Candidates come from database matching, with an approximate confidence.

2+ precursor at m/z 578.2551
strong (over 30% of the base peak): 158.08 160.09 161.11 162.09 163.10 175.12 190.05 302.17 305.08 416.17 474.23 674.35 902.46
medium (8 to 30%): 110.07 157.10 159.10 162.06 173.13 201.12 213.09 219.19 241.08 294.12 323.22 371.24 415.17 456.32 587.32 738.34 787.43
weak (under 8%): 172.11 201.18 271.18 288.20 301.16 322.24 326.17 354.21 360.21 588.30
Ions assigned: 162.06: a1; 175.12: y1; 190.05: b1; 241.08: b2-64; 271.18: y2-17; 288.20: y2; 305.08: b2; 371.24: y3-64; 587.32: y5-64; 674.35: y6-64; 738.34: y6; 787.43: y7-64; 902.46: y8-64
Best candidate: [Acetyl]-M[Oxidation]DLSSEM[Oxidation]LR - 0.99
Chemical formula: C45H78N12O19S2
Calculated monoisotopic mass: 1154.4948 Da
Precursor mass error: +0.8 ppm
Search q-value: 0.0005
Observed mass: 1154.496 Da
Order not shown by the fragments: S4-M7

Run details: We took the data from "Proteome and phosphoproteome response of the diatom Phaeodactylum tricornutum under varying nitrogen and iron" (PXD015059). Species of origin: Phaeodactylum tricornutum. Conditions of this sample: material: cells. For digestion, trypsin was used. Data acquired on LTQ Orbitrap Velos.